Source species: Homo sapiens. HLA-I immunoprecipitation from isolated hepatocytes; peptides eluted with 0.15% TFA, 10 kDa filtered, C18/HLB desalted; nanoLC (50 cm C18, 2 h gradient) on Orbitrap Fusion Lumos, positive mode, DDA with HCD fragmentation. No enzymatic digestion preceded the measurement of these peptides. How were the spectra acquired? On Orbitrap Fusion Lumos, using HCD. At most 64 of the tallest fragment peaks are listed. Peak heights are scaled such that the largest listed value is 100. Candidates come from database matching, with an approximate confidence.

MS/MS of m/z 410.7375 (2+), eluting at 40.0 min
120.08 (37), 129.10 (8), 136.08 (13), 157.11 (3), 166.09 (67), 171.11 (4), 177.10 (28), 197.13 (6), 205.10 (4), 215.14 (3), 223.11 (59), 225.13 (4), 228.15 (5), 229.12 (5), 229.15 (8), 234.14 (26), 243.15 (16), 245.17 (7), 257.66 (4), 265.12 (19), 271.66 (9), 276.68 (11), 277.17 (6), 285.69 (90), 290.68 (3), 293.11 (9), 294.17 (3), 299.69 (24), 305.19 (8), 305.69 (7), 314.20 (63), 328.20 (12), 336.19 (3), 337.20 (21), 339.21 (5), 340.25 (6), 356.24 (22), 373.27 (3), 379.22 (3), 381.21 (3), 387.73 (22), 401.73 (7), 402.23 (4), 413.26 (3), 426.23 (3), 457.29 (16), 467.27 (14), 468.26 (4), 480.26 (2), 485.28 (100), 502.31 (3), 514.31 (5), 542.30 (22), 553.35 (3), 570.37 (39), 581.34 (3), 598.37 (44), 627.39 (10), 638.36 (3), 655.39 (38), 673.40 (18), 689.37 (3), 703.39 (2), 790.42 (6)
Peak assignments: imm F 120.08 | y1 166.09 | internal-IG 171.11 | y2-H2O 205.10 | y2 223.11 | b2 228.15 | b4-H2O++ 234.14 | b4++ 243.15 | b5-H2O++ 290.68 | b5++ 299.69 | b6++ 328.20 | y3 336.19 | b3-NH3 339.21 | b3 356.24 | precursor-H2O++ 401.73 | precursor-NH3++ 402.23 | a4 457.29 | b4-H2O 467.27 | b4-NH3 468.26 | b4 485.28 | a5 570.37 | b5-NH3 581.34 | b5 598.37 | a6 627.39 | b6-NH3 638.36 | b6 655.39
Candidates:
#1 RAKEIGF	0.75
Measured neutral mass: 819.460 Da